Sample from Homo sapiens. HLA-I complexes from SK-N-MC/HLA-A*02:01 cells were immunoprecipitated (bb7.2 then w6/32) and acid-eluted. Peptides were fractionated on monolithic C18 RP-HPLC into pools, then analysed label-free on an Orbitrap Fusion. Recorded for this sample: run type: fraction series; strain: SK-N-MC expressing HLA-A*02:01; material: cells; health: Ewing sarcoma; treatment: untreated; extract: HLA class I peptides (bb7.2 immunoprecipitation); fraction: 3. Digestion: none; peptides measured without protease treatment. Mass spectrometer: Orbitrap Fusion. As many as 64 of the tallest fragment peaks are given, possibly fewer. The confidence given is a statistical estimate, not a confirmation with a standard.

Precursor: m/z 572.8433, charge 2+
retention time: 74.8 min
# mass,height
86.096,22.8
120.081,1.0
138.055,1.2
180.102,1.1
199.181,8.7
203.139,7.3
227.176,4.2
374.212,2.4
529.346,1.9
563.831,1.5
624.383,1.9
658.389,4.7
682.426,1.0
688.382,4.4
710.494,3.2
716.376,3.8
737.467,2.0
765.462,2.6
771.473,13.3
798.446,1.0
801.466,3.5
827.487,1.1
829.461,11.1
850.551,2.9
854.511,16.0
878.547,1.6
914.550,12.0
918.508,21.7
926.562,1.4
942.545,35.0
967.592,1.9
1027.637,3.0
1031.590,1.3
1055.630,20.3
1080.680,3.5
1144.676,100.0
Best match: LLM[Oxidation]IERGILA (confidence 0.99)
Formula: C51H93N13O14S
Theoretical neutral mass: 1143.6686 Da
Mass error: +3.0 ppm
Intensity explained: 91%
Cleavages seen: 8 of 9
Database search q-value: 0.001
Source protein: Carbohydrate sulfotransferase 14 (CHST14, Q8NCH0)
Location: 57-66
Organism: Homo sapiens
Labelled peaks:
m/z 203.139: y2
m/z 529.346: y5
m/z 658.389: y6
m/z 771.473: y7
m/z 918.508: y8
m/z 1031.590: y9
m/z 227.176: b2
m/z 374.212: b3
m/z 829.461: b7
m/z 942.545: b8
m/z 1055.630: b9
m/z 854.511: y8-CH4SO
m/z 967.592: y9-CH4SO
m/z 765.462: b7-CH4SO
m/z 878.547: b8-CH4SO
m/z 199.181: a2
m/z 801.466: a7
m/z 914.550: a8
m/z 1027.637: a9
m/z 563.831: parent-H2O^2
m/z 1144.676: parent
m/z 86.096: imm. L/I